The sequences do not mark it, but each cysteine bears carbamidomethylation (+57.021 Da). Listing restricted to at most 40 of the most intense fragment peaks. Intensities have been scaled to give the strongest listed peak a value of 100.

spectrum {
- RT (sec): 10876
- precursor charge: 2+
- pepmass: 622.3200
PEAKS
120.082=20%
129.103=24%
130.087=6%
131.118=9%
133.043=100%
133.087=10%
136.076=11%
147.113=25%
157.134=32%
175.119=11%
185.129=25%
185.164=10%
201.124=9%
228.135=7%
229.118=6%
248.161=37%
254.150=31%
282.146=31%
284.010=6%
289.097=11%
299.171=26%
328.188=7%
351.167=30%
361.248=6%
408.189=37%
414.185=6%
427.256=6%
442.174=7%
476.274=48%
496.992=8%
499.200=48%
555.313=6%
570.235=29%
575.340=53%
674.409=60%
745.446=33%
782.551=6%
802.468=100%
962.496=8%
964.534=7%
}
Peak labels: y1-H2O 129.10 | y1-NH3 130.09 | immonium C(cam) 133.04 | y1 147.11 | DL-CO internal 201.12 | GAV internal 228.14 | DL internal 229.12 | y2 248.16 | a3 254.15 | b3 282.15 | CGA internal 289.10 | VDL internal 328.19 | y3 361.25 | VVDL internal 427.26 | b4 442.17 | y4 476.27 | b5 499.20 | b6 570.24 | y5 575.34 | y6 674.41 | y7 745.45 | y8 802.47 | y9 962.50
Best hit: [-17.0265]-QGLCGAVVDLTK (confidence 0.99)
Modified residues: cyclisation to pyroglutamate on the N-terminus
Molecular formula: C53H90N14O18S
Calculated monoisotopic mass: 1242.6278 Da
Intensity explained: 73%
Bond coverage: 9 of 11
Organism: Homo sapiens

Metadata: Derived from Homo sapiens. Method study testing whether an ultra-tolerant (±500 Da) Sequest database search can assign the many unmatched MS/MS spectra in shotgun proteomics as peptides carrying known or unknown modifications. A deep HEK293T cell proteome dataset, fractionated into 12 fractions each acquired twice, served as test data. Sample conditions: strain: HEK293T; material: cells; method: Q Exactive, data-dependent MS/MS. Cleaved with trypsin. The fragments were produced by HCD.